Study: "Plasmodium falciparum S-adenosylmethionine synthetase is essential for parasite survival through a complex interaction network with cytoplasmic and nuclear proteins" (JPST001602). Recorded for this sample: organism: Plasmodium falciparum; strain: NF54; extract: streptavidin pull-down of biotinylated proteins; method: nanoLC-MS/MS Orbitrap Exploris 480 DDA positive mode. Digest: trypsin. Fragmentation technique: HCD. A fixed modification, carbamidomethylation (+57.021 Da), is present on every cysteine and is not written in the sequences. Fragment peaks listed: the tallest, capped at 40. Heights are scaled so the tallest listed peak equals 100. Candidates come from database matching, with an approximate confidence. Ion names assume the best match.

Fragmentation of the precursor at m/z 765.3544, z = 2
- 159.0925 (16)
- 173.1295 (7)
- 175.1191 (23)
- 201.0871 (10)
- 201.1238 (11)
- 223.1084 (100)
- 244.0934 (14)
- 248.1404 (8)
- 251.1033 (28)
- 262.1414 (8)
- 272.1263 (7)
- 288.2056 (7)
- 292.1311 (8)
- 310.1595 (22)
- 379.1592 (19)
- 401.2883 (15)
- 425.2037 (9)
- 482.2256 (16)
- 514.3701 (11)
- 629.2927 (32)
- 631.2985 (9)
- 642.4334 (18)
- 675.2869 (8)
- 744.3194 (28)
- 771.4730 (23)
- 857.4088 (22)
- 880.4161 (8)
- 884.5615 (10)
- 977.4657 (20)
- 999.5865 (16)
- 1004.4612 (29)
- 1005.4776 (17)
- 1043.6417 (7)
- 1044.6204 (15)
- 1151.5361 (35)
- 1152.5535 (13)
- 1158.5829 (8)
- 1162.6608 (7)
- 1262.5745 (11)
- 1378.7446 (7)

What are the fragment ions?
y2 at 262.1414, y3 at 425.2037, y4 at 482.2256, y5 at 629.2927, y6 at 744.3194, y7 at 857.4088, y8 at 1004.4612, y9 at 1151.5361, b2 at 251.1033, b3 at 379.1592, y10-NH3 at 1262.5745, y10-H2O(2+) at 631.2985, a2 at 223.1084, internal YQ at 292.1311

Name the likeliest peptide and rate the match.
SYQFFLDFGYDK [confident]